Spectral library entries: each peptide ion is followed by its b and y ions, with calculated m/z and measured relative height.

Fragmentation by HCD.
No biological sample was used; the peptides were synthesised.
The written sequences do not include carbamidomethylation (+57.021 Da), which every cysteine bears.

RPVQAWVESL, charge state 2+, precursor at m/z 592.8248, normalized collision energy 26
132.1019	33	y1
219.1339	55	y2
348.1765	14	y3
369.7059	24	b6++
419.2401	10	b7++
483.7614	23	b8++
527.2775	25	b9++
552.3253	10	b5
738.4045	45	b6
837.4730	67	b7
966.5156	100	b8
1053.5476	25	b9

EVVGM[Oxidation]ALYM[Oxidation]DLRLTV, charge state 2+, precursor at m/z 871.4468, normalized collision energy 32
219.1339	10	y2
229.1183	78	b2
328.1867	9	b3
385.2082	11	b4
488.3191	30	y4
532.2436	9	b5
601.4032	67	y5
603.2807	13	b6
716.4301	25	y6
863.4655	36	y7
879.4280	7	b8
1026.5288	100	y8
1139.6129	52	y9
1210.6500	51	y10
1357.6854	9	y11
1414.7069	22	y12
1513.7753	6	y13

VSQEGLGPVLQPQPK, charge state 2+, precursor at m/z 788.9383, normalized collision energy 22
147.1128	2	y1
187.1077	2	b2
244.1656	22	y2
315.1663	5	b3
444.2089	19	b4
469.2769	48	y4
482.2847	3	y9++
501.2303	9	b5
567.3375	2	y11++
597.3355	22	y5
614.3144	38	b6
631.8588	3	y12++
671.3359	24	b7
695.8881	22	y13++
710.4196	16	y6
739.4041	12	y14++
867.4570	8	b9
906.5407	63	y8
963.5622	100	y9
980.5411	12	b10
1076.6462	11	y10
1108.5997	16	b11
1133.6677	26	y11
1262.7103	15	y12
1333.7111	7	b13

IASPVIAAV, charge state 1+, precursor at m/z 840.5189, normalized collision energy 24
185.1284	1	b2
189.1234	1	y2
260.1605	1	y3
272.1605	2	b3
369.2133	2	b4
373.2445	7	y4
468.2816	76	b5
472.3130	1	y5
569.3657	64	y6
581.3657	92	b6
652.4028	100	b7
656.3978	27	y7
723.4399	90	b8
727.4349	1	y8

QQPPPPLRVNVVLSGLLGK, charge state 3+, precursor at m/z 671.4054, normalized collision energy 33
147.1128	6	y1
204.1343	19	y2
244.1656	1	y5++
257.1244	26	b2
317.2183	15	y3
354.1772	7	b3
430.3024	1	y4
451.2299	1	b4
487.3239	5	y5
574.3559	9	y6
684.4403	1	y13++
687.4399	8	y7
732.9667	21	y14++
781.4930	76	y15++
786.5084	4	y8
830.0194	87	y16++
878.5458	100	y17++
885.5768	1	y9
942.5751	1	y18++
1464.9260	1	y14
1561.9789	4	y15

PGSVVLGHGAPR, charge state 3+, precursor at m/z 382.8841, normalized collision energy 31
155.0815	20	b2
175.1190	11	y1
242.1135	11	b3
269.1483	50	y5++
272.1717	12	y2
297.6590	26	y6++
341.1819	13	b4
354.2010	32	y7++
374.2110	2	b8++
400.2303	87	y4
402.7218	2	b9++
403.7352	29	y8++
440.2504	12	b5
453.2694	9	y9++
496.7854	9	y10++
525.2961	24	y11++
537.2892	29	y5
594.3107	100	y6
610.3559	2	b7
707.3947	67	y7
806.4631	31	y8
905.5316	2	y9